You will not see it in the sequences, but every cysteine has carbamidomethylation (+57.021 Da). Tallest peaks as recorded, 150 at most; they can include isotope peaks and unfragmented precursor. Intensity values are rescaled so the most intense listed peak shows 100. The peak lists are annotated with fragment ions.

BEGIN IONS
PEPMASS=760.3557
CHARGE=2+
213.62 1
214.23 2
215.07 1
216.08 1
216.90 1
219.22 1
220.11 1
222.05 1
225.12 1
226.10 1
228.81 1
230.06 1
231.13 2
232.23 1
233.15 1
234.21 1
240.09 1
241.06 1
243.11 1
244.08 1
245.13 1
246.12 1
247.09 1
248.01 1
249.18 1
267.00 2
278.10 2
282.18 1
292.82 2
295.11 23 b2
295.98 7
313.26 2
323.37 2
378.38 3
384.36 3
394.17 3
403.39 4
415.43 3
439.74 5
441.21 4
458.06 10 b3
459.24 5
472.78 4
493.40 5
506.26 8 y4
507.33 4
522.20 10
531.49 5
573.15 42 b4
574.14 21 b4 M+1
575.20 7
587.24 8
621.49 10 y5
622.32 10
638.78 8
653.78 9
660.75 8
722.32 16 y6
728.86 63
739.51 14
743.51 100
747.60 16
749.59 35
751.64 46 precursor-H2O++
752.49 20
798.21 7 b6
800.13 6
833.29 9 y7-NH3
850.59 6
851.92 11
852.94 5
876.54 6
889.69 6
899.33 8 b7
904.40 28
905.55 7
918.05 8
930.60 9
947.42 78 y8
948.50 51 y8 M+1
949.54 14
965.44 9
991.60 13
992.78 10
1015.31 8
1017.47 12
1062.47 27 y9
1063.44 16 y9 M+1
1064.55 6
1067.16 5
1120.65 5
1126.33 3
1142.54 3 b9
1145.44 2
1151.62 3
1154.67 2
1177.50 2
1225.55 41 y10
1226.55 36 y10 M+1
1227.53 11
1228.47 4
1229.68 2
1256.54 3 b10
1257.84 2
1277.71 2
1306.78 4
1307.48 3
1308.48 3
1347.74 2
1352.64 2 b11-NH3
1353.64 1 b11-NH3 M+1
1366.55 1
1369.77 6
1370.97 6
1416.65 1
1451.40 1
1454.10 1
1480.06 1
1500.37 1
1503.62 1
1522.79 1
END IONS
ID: FM(ox)YDPQTDQNIK(+4)
Estimated confidence: 0.99
Mass error: +0.4 ppm | Matched intensity: 42% | Protein match: Ubiquitin carboxyl-terminal hydrolase 7 (USP7, Q93009) | Species: Homo sapiens | Precursor neutral mass: 1518.697 Da | Residues whose order the peaks leave open: F1-M2, P5-Q6, I11-K12

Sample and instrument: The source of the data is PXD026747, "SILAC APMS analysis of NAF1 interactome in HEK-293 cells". This one is from Homo sapiens. Conditions of this sample: strain: Flp-In T-REx 293; material: cells; time: 3 h induction. Digestion: trypsin. The experiment used LTQ Orbitrap Elite as its mass spectrometer. Low-resolution MS/MS; allow 0.5 m/z on fragment masses.